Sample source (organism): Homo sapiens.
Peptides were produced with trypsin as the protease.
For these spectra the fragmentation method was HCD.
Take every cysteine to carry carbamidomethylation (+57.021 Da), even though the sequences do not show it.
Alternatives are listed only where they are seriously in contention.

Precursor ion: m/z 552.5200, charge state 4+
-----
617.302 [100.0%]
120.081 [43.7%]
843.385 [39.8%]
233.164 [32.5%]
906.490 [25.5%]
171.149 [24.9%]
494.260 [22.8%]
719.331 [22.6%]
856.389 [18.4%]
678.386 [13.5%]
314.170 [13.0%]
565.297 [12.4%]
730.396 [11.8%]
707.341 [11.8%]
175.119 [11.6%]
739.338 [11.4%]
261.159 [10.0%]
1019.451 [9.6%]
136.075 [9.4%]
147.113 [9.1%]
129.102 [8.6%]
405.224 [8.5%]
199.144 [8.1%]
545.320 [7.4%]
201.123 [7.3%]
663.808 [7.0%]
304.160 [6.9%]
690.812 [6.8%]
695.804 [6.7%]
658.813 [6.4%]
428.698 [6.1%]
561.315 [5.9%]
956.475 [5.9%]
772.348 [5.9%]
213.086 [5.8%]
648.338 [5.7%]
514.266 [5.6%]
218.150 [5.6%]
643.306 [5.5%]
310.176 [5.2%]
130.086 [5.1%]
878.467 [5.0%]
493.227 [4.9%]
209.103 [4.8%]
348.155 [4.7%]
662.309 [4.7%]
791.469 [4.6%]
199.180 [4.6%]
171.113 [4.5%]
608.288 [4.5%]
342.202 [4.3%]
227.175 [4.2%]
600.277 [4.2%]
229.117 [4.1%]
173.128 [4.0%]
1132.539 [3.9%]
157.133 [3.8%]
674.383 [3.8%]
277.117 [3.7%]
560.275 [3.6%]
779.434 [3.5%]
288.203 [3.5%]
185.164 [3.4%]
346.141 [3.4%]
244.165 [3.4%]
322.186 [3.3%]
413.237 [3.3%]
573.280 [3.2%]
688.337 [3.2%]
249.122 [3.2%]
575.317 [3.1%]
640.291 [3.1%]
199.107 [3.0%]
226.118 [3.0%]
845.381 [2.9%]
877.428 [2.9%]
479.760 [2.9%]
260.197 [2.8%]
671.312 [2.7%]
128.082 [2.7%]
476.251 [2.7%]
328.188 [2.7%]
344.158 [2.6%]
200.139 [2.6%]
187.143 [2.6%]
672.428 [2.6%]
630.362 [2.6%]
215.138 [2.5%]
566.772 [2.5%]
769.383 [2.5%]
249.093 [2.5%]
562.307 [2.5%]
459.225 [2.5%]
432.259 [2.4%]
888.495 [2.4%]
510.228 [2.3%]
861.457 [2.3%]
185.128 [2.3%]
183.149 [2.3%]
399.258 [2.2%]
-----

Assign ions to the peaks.
120.081: imm. F
136.075: imm. Y
175.119: y1
304.160: y2
346.141: internal-PTM[Oxidation]
405.224: b3
428.698: y7(2+)
459.225: internal-IPTM[Oxidation]
493.227: y12(3+)
510.228: y8(2+)
566.772: y9(2+)
600.277: b5-NH3
608.288: y10-CH4SO(2+)
617.302: b5
640.291: y10(2+)
658.813: y11-CH4SO(2+)
662.309: y5
690.812: y11(2+)
707.341: y12-CH4SO(2+)
719.331: y6
739.338: y12(2+)
856.389: y7
1019.451: y8
1132.539: y9

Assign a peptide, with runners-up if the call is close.
RFTPDIPTM[Oxidation]LYHGTQEER
Match confidence: 90%

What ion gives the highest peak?
At m/z 617.302 the ion is b5, which denotes the first 5 residues (RFTPD), charge 1+.